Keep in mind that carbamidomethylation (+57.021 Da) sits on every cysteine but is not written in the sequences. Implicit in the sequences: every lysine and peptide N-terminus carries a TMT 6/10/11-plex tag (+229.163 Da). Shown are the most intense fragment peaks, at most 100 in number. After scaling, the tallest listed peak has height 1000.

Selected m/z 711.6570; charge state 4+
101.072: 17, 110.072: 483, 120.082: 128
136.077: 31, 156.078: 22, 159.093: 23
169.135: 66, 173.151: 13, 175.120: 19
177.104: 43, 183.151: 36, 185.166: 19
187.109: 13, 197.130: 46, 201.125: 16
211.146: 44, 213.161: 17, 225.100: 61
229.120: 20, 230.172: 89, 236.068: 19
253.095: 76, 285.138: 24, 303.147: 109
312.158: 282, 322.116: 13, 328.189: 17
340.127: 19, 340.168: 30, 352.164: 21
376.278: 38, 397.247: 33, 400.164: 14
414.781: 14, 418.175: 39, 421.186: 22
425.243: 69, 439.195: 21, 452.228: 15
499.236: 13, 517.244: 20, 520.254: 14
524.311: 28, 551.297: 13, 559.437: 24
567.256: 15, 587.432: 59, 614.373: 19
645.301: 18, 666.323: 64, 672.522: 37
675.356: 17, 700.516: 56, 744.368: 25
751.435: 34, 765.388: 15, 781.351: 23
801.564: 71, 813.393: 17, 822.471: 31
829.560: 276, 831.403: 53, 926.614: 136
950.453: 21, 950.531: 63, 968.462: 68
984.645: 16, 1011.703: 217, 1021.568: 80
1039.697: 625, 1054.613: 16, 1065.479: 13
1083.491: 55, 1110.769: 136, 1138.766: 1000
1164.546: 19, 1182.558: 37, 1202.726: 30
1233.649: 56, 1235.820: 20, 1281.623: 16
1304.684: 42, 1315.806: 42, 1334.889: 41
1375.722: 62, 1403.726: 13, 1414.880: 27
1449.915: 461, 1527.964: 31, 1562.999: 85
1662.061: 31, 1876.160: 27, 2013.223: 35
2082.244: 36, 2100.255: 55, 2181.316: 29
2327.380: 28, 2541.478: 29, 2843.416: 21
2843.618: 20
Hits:
1. KIEPLVPVDLVVDHSVQVDHF - very high, 99%
Error: -0.3 ppm; Backbone bonds with an ion: 19 of 20; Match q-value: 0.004; Protein: Aconitate hydratase (acnA, Q0K8F1); Species: Cupriavidus necator; Peptide ends: one end was not made by the enzyme
Identified fragments: y2 at 303.147, y3 at 418.175, y4 at 517.244, y5 at 645.301, y6 at 744.368, y7 at 831.403, y8 at 968.462, y9 at 1083.491, y10 at 1182.558, y11 at 1281.623, b1 at 587.432, b2 at 700.516, b3 at 829.560, b4 at 926.614, b5 at 1039.697, b6 at 1138.766, b7 at 1235.820, b8 at 1334.889, b9 at 1449.915, b10 at 1562.999, b11 at 1662.061, b13 at 1876.160, b14 at 2013.223, b15 at 2100.255, b17 at 2327.380, b19 at 2541.478, y2-H2O at 285.138, y3-H2O at 400.164, y4-H2O at 499.236, y7-H2O at 813.393, y8-H2O at 950.453, y9-H2O at 1065.479, y10-H2O at 1164.546, b15-H2O at 2082.244, b16-H2O at 2181.316, a1 at 559.437, a2 at 672.522, a3 at 801.564, a5 at 1011.703, a6 at 1110.769, precursor at 2843.618, VP-CO internal at 169.135, PL-CO internal at 183.151, LV-CO internal at 185.166, SV internal at 187.109, VP internal at 197.130, DL-CO internal at 201.125, PL internal at 211.146, LV internal at 213.161, HS internal at 225.100, DL internal at 229.120, DH internal at 253.095, PVD internal at 312.158, DHS-H2O internal at 322.116, VDL internal at 328.189, DHS internal at 340.127, VDH internal at 352.164, PVDL internal at 425.243, VDHS internal at 439.195, HSVQ internal at 452.228, PVDLV internal at 524.311, imm(Q) at 101.072, imm(H) at 110.072, imm(F) at 120.082, whole tag at 230.172

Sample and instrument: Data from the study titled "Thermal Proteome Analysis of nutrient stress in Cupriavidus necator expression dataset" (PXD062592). The sample under study is from Cupriavidus necator H16. Conditions of this sample: strain: H16; material: cells. Proteins were digested with trypsin. Spectra from Q Exactive. Where isotope peaks gave a fragment's charge, it was converted to its singly charged m/z.